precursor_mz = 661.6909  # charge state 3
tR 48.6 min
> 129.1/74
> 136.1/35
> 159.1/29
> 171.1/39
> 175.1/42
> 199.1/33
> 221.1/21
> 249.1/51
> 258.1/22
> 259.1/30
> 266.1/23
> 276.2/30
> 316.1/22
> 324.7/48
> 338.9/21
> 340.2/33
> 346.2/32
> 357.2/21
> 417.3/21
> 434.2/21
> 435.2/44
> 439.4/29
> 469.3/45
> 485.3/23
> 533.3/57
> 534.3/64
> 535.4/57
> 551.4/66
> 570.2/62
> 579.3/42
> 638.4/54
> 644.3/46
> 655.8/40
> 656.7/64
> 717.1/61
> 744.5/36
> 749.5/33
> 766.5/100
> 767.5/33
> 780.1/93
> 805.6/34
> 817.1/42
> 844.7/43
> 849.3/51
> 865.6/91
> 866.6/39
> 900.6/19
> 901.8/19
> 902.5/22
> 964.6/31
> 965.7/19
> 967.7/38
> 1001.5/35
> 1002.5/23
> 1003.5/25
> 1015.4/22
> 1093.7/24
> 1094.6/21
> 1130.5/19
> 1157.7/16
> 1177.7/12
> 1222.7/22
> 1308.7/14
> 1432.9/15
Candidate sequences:
- QHSVVPLEEVVQEYKAK, probability 99%
Calculated mass: 1982.0473 Da
Mass error: +1.8 ppm
Share of listed intensity explained: 39%
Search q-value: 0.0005
Observed mass: 1982.051 Da
Fragment matches:
> 129.1/74 y1-H2O
> 136.1/35 immonium Y
> 159.1/29 unknown
> 171.1/39 unknown
> 175.1/42 unknown
> 199.1/33 unknown
> 221.1/21 unknown
> 249.1/51 unknown
> 258.1/22 unknown
> 259.1/30 unknown
> 266.1/23 b2
> 276.2/30 b5 2+
> 316.1/22 unknown
> 324.7/48 b6 2+
> 338.9/21 unknown
> 340.2/33 unknown
> 346.2/32 y3
> 357.2/21 unknown
> 417.3/21 unknown
> 434.2/21 b4-H2O
> 435.2/44 unknown
> 439.4/29 unknown
> 469.3/45 unknown
> 485.3/23 unknown
> 533.3/57 b5-H2O
> 534.3/64 unknown
> 535.4/57 unknown
> 551.4/66 b5
> 570.2/62 unknown
> 579.3/42 unknown
> 638.4/54 y5
> 644.3/46 unknown
> 655.8/40 precursor-H2O 3+
> 656.7/64 unknown
> 717.1/61 y12 2+
> 744.5/36 unknown
> 749.5/33 unknown
> 766.5/100 y6
> 767.5/33 y6 isotope
> 780.1/93 unknown
> 805.6/34 unknown
> 817.1/42 unknown
> 844.7/43 unknown
> 849.3/51 unknown
> 865.6/91 y7
> 866.6/39 y7 isotope
> 900.6/19 unknown
> 901.8/19 unknown
> 902.5/22 unknown
> 964.6/31 y8
> 965.7/19 y8 isotope
> 967.7/38 unknown
> 1001.5/35 unknown
> 1002.5/23 unknown
> 1003.5/25 unknown
> 1015.4/22 unknown
> 1093.7/24 y9
> 1094.6/21 y9 isotope
> 1130.5/19 unknown
> 1157.7/16 unknown
> 1177.7/12 unknown
> 1222.7/22 y10
> 1308.7/14 unknown
> 1432.9/15 y12

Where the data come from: Organism: Homo sapiens. Sample conditions: strain: HEK293T; material: cells; extract: GFP-Trap immunoprecipitate, on-bead tryptic digest. Proteolysis: trypsin. Instrument = Orbitrap Fusion; fragmentation = HCD. The fragment scans are low resolution (about ±0.5 m/z).